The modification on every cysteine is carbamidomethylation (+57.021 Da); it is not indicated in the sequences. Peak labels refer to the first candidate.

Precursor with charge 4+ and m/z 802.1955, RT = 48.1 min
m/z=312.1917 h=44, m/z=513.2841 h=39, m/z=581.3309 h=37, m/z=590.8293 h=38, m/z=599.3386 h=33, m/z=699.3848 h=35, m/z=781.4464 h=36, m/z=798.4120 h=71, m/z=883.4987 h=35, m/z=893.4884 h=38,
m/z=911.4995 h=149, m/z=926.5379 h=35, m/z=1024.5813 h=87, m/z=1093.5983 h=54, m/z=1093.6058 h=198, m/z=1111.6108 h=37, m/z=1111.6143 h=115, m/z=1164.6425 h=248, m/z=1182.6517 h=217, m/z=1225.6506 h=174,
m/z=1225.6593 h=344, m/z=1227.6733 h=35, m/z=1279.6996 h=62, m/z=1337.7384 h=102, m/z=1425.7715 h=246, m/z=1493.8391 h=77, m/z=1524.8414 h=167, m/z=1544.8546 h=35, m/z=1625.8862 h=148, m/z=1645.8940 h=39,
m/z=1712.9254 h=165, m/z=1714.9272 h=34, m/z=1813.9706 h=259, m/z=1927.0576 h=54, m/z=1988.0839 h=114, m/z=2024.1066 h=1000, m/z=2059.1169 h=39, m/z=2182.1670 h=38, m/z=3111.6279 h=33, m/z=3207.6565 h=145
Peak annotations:
926.5379 → y8
1225.6506 → y11
1425.7715 → y13
1524.8414 → y14
1625.8862 → y15
1712.9254 → y16
1813.9706 → y17
1927.0576 → y18
2024.1066 → y19
2182.1670 → y21
513.2841 → b4
798.4120 → b7
911.4995 → b8
1024.5813 → b9
1111.6143 → b10
1182.6517 → b11
1279.6996 → b12
1493.8391 → b14
1225.6593 → b24^2
1544.8546 → y29-H2O^2
893.4884 → b8-H2O
1093.6058 → b10-H2O
1164.6425 → b11-H2O
883.4987 → a8
312.1917 → PIT internal
599.3386 → PTSIIS internal
Candidate: VLYHPTSIISAPITSTVSIPSDAVENKPLR [confident]
PTMs: none
Monoisotopic mass: 3204.7394 Da
Error: +4.2 ppm
Share of listed intensity explained: 84%
Cleavages seen: 15 of 29

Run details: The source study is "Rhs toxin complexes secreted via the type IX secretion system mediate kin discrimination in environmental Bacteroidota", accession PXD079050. Organism: Chryseobacterium nematophagum. Sample details: material: culture supernatant (secreted proteins); genotype: wild type; time: overnight culture; extract: TCA precipitation. The enzyme used for digestion was trypsin. The experiment used timsTOF HT as its mass spectrometer.